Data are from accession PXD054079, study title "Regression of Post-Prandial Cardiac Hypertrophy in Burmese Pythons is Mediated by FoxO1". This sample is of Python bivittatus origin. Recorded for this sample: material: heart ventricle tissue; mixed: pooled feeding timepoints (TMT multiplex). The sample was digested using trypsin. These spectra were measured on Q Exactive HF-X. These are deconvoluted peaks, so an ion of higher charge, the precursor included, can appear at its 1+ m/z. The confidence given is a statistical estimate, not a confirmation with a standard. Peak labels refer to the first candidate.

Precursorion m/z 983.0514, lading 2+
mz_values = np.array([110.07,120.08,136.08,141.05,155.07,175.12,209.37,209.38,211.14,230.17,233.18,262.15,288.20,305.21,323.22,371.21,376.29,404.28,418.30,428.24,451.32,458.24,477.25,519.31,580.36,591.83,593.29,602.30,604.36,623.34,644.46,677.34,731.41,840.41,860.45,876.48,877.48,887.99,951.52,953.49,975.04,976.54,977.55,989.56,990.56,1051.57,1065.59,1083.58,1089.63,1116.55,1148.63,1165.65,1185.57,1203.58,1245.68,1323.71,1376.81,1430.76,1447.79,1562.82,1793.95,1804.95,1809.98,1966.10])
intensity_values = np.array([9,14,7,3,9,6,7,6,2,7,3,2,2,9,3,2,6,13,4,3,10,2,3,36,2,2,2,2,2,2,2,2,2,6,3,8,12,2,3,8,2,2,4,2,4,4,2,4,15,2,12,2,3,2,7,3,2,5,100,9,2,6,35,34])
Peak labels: 175.12 is y1; 876.48 is y7; 989.56 is y8; 404.28 is b1; 519.31 is b2; 877.48 is b5; 976.54 is b6; 1089.63 is b7; 860.45 is b5-NH3; 376.29 is a1; 458.24 is internal-PNFV; 120.08 is F immonium; 305.21 is whole tag
Top hit: [TMTpro]-VDPNFVIPLFMVNR
Estimated probability: 90%
Mods: a TMTpro tag on the N-terminus; Elemental formula: C86[13C]7H146N20[15N]2O22S; Mass error: +0.2 ppm; Share of listed intensity explained: 26%; Cleavages seen: 6 of 13; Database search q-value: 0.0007; Protein's organism: Python bivittatus; Measured neutral mass: 1964.088 Da